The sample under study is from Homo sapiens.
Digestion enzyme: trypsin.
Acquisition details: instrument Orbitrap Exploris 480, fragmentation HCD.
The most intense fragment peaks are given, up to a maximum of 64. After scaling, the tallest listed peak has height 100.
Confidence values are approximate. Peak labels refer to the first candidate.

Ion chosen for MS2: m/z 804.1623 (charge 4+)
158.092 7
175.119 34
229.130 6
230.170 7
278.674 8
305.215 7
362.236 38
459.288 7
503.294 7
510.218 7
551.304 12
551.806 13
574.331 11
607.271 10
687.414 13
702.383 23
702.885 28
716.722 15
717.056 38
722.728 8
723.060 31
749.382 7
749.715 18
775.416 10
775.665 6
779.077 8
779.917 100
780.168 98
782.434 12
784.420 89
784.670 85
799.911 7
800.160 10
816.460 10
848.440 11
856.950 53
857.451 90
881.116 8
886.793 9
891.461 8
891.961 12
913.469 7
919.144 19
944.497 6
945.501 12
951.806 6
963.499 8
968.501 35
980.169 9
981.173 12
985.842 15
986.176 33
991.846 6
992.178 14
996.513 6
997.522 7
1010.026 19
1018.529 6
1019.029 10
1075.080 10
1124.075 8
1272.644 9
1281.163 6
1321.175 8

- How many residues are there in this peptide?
  Length: 27 residues.

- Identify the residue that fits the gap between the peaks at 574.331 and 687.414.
  The residue matching the gap of 113.083 is leucine or isoleucine (L/I), residue mass 113.084.

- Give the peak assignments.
  y1 +R (175.119), y5 (503.294), y6 +A (574.331), y7 +L (687.414), y8 +E (816.460), y9 +E (945.501), y10^2 +R (551.304), y14^2 (779.917), y16^2 +PG (856.950), y20^3 (749.382), b1 +[+304.2071]-G (362.236), b2 +P (459.288), b5 +PPE (782.434), b7 +AD (968.501), y1-17 (158.092), y2-17 (229.130), y16-17^2 (848.440), y17-98^2 (891.461), b11-98^2 (702.383), internal-PPEAD (510.218), internal-PPPEAD (607.271), intact tag (305.215), y10^2 isotope (551.806), b11-98^2 isotope (702.885), y20^3 isotope (749.715), y16^2 isotope (857.451), y17-98^2 isotope (891.961)

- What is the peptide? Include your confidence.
  [+304.2071]-GPPPEADLPRS[+79.9663]PGNLTEREELAGSLAR 99%

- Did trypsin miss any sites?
  2, C-terminal to R10 and R18.

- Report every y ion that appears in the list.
  y1, y5, y6, y7, y8, y9, y10, y14, y16 and y20.

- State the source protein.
  Sharpin (SHARPIN, Q9H0F6), residues 155 to 181.